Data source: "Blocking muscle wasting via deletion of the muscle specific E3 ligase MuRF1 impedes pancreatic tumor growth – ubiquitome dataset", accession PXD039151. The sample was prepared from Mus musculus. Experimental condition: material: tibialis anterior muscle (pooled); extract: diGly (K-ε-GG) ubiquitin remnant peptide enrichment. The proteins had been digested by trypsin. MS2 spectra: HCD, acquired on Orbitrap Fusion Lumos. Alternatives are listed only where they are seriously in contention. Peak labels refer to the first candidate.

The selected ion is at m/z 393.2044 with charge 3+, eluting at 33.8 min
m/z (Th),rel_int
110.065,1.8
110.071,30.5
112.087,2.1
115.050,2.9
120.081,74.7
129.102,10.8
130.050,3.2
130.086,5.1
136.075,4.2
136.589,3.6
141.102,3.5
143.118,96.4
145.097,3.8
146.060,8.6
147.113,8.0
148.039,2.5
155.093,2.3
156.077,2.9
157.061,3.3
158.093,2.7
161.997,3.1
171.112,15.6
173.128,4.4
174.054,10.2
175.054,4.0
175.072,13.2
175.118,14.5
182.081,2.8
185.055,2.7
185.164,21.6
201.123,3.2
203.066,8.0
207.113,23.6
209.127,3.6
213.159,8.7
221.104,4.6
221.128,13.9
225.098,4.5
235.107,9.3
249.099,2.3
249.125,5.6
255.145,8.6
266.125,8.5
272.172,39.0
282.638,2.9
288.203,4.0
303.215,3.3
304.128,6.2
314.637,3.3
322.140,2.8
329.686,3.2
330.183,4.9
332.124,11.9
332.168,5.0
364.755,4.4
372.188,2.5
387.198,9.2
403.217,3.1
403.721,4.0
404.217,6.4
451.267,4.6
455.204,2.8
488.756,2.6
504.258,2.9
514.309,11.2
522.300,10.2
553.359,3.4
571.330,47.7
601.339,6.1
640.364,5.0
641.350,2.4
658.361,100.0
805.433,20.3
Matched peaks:
| m/z | ion |
|---|---|
| 175.118 | y1 |
| 272.172 | y2 |
| 136.589 | y2^2 |
| 514.309 | y3 |
| 571.330 | y4 |
| 658.361 | y5 |
| 329.686 | y5^2 |
| 805.433 | y6 |
| 403.217 | y6^2 |
| 171.112 | b2 |
| 158.093 | y1-NH3 |
| 255.145 | y2-NH3 |
| 143.118 | a2 |
| 387.198 | p-H2O^3 |
| 175.072 | int DS-CO |
| 185.055 | int DS-H2O |
| 203.066 | int DS |
| 207.113 | int SF-CO |
| 235.107 | int SF |
| 304.128 | int SFS-H2O |
| 322.140 | int SFS |
| 112.087 | Imm-R-NH3 |
| 120.081 | Imm-F |
Proposed peptide: GLDSFSGK(gg)PR (confidence 99%)
Calculated mass: 1176.5887 Da | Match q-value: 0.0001 | From protein: Ryanodine receptor 1 (Ryr1, E9PZQ0) | Taxon: Mus musculus | Observed mass: 1176.591 Da | Stretches of unproven order: G1-L2, D3-S4